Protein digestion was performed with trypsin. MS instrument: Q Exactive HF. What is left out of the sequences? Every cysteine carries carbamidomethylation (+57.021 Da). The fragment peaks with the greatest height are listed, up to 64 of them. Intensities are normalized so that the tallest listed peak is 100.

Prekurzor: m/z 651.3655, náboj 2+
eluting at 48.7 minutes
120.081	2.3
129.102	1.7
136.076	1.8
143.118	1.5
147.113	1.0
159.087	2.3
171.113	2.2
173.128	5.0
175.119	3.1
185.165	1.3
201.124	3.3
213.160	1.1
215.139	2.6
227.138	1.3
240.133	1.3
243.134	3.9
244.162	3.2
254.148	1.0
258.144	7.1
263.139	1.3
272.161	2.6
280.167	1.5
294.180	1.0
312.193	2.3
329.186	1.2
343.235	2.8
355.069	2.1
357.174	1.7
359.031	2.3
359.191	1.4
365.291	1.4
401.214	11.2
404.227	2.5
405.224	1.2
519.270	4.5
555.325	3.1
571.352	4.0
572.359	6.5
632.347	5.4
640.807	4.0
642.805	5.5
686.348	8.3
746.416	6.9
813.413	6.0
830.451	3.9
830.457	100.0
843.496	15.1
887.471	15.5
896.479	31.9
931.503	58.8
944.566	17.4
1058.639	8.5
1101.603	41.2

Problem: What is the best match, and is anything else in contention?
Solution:
  SLGITPTLIACR [almost certain]

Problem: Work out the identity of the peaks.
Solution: 175.119 = y1+, 519.270 = y4+, 632.347 = y5+, 830.457 = y7+, 931.503 = y8+, 1101.603 = y10+, 201.124 = b2+, 258.144 = b3+, 240.133 = b3-H2O+, 173.128 = a2+, 143.118 = internal LG-CO, 171.113 = internal LG, 215.139 = internal IT, 254.148 = internal GIT-H2O, 272.161 = internal GIT, 294.180 = internal ITP-H2O, 312.193 = internal ITP